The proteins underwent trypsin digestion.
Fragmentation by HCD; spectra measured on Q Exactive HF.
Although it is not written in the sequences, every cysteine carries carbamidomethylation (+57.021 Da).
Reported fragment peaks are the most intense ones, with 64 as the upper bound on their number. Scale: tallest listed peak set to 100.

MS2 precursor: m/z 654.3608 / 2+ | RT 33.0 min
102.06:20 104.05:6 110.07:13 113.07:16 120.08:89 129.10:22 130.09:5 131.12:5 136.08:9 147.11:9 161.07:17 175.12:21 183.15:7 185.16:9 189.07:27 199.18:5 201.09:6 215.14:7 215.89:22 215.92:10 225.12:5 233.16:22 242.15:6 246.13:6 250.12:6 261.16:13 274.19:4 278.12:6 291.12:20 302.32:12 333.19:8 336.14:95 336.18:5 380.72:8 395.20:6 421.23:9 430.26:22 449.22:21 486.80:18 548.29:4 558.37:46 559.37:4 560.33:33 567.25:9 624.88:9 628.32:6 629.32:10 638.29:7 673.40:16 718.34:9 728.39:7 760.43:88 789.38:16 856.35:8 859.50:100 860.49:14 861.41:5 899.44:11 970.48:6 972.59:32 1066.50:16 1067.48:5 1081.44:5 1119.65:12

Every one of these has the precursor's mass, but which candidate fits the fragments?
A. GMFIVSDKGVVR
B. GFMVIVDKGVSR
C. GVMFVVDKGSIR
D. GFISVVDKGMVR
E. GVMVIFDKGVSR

Choice A, GMFIVSDKGVVR.

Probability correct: 0.99
Matched peaks:
mz,ion
175.12,y(1)
274.19,y(2)
558.37,y(5)
673.40,y(6)
760.43,y(7)
380.72,y(7)^2+
859.50,y(8)
430.26,y(8)^2+
972.59,y(9)
486.80,y(9)^2+
1119.65,y(10)
560.33,y(10)^2+
189.07,b(2)
336.14,b(3)
449.22,b(4)
548.29,b(5)
861.41,b(8)-17
161.07,a(2)
421.23,a(4)
233.16,internal FI-28
261.16,internal FI
104.05,Imm-M
120.08,Imm-F